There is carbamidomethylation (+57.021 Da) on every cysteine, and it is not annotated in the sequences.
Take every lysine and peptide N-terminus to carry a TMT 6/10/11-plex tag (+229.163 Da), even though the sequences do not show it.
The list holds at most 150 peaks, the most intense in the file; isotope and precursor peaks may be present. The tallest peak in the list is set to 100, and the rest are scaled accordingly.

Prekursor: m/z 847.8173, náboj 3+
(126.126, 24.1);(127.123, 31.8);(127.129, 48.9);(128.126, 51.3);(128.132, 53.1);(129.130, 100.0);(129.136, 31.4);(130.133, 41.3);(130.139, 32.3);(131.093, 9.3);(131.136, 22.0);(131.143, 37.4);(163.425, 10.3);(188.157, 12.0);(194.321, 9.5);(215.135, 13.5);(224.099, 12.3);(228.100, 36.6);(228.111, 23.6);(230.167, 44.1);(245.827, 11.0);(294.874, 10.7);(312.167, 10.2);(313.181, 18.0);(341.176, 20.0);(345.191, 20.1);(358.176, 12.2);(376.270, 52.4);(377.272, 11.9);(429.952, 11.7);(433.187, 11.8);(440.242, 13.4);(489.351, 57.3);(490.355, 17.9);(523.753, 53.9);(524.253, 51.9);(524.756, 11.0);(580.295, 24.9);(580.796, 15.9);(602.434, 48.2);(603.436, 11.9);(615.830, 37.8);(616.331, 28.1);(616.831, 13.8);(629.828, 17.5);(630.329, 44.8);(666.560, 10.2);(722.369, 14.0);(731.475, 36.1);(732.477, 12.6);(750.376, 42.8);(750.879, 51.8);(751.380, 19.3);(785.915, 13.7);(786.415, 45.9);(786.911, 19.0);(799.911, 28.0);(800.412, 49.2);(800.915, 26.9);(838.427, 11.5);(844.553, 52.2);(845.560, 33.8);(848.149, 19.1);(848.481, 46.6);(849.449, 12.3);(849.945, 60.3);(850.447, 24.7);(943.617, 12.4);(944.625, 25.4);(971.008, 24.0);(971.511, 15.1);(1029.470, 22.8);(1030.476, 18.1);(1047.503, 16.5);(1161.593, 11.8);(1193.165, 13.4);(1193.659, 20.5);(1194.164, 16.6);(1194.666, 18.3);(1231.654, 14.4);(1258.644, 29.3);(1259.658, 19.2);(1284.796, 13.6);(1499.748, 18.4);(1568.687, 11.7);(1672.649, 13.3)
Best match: DIMERGDLVPSGVVLELLK (secure)
PTMs: only the fixed ones; Molecular formula: C108[13C]8H199N25[15N]2O33S; Precursor mass error: -13.9 ppm; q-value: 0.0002; From protein: Adenylate kinase isoenzyme 5 (Ak5, Q920P5); Location: 427-445; Precursor neutral mass: 2540.430 Da
Assignments:
126.126  tag reporter
127.123  tag reporter
127.129  tag reporter
128.126  tag reporter
128.132  tag reporter
129.130  tag reporter
129.136  tag reporter
130.133  tag reporter
130.139  tag reporter
131.136  tag reporter
131.143  tag reporter
230.167  whole tag
341.176  internal-VPSG
345.191  b1
376.270  y1
377.272  y1 isotope
440.242  internal-PSGVV
489.351  y2
490.355  y2 isotope
523.753  b7++
524.253  b7++ isotope
524.756  b7++ 2nd isotope
580.295  b8++
580.796  b8++ isotope
602.434  y3
603.436  y3 isotope
629.828  b9++
731.475  y4
732.477  y4 isotope
750.376  b12++
750.879  b12++ isotope
751.380  b12++ 2nd isotope
799.911  b13++
800.412  b13++ isotope
800.915  b13++ 2nd isotope
844.553  y5
845.560  y5 isotope
849.449  b14++
943.617  y6
1029.470  b7-NH3
1030.476  b7-NH3 isotope
1258.644  b9
1259.658  b9 isotope
1499.748  b12

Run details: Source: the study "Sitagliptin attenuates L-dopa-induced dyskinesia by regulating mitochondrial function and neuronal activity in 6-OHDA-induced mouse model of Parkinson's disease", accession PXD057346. Sample species: Mus musculus. Experimental condition: run type: fraction series; material: striatum; mixed conditions: vehicle + L-dopa and sitagliptin + L-dopa; fraction: fraction 09. The protease here was trypsin. MS instrument: Orbitrap Exploris 240 | fragmentation: HCD.